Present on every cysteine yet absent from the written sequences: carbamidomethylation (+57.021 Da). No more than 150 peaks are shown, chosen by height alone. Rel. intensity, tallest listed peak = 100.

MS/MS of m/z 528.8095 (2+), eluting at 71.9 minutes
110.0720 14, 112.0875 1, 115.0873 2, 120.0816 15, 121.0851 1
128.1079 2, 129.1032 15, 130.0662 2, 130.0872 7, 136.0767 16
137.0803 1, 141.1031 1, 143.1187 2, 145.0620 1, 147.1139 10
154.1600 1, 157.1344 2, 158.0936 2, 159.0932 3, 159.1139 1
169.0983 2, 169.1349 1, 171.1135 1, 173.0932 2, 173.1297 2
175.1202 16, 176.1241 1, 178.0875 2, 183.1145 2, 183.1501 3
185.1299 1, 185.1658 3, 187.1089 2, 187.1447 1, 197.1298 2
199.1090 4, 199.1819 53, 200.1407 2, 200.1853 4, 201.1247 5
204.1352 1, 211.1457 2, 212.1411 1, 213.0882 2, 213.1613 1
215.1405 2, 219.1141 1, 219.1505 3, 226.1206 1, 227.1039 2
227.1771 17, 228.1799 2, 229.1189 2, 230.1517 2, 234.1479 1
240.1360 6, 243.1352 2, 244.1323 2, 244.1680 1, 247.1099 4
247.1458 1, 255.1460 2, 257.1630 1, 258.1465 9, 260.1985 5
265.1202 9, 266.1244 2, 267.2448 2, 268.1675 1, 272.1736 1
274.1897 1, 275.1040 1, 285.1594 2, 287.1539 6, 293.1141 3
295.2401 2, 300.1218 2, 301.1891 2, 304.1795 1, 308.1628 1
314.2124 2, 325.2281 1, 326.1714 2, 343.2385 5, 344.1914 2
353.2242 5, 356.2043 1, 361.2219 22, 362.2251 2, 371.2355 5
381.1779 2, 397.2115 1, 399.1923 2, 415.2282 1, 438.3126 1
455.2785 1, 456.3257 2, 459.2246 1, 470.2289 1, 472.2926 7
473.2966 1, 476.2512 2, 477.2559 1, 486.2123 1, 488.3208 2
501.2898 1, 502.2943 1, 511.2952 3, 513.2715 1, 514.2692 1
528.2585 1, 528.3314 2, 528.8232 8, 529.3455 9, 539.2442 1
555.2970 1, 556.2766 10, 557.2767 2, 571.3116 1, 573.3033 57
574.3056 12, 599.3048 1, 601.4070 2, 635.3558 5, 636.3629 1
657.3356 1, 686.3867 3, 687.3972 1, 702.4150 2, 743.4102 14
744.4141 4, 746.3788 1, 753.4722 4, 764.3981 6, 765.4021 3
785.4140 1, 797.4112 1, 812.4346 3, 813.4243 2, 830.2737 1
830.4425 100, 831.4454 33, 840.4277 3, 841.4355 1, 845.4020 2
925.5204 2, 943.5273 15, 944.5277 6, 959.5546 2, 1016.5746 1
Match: ILSGIPDSVR (confident, 99%)
Molecular formula: C46H81N13O15
Cleavages seen: 9 of 9
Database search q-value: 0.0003
Protein: Aldehyde dehydrogenase domain-containing protein (101740694, A0A8R2APB6)
Position in protein: 108-117
Species: Bombyx mori
Annotation: 175.1202 [y1]; 274.1897 [y2]; 361.2219 [y3]; 476.2512 [y4]; 573.3033 [y5]; 287.1539 [y5²⁺]; 686.3867 [y6]; 743.4102 [y7]; 830.4425 [y8]; 943.5273 [y9]; 227.1771 [b2]; 314.2124 [b3]; 371.2355 [b4]; 158.0936 [y1-NH3]; 257.1630 [y2-NH3]; 344.1914 [y3-NH3]; 459.2246 [y4-NH3]; 555.2970 [y5-H2O]; 556.2766 [y5-NH3]; 812.4346 [y8-H2O]; 925.5204 [y9-H2O]; 353.2242 [b4-H2O]; 199.1819 [a2]; 343.2385 [a4]; 143.1187 [internal GI-CO]; 145.0620 [internal SG]; 159.1139 [internal SV-CO]; 169.0983 [internal SV-H2O]; 171.1135 [internal GI]; 173.1297 [internal LS-CO]; 183.1145 [internal LS-H2O]; 183.1501 [internal IP-CO]; 187.1089 [internal SV]; 201.1247 [internal LS]; 211.1457 [internal IP]; 213.0882 [internal PD]; 240.1360 [internal LSG-H2O]; 258.1465 [internal LSG]; 268.1675 [internal GIP]; 300.1218 [internal PDS]; 326.1714 [internal IPD]; 399.1923 [internal PDSV]; 112.0875 [imm R-NH3]; 176.1241 [y1 13C]; 200.1853 [a2 13C]; 228.1799 [b2 13C]; 362.2251 [y3 13C]; 477.2559 [y4 13C]; 557.2767 [y5-NH3 13C]; 574.3056 [y5 13C]; 744.4141 [y7 13C]; 831.4454 [y8 13C]; 944.5277 [y9 13C]

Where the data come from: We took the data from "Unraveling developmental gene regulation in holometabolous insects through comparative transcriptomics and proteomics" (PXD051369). The sample was prepared from Bombyx mori. Proteins were proteolysed with trypsin. Acquisition details: instrument Orbitrap Exploris 480, fragmentation HCD.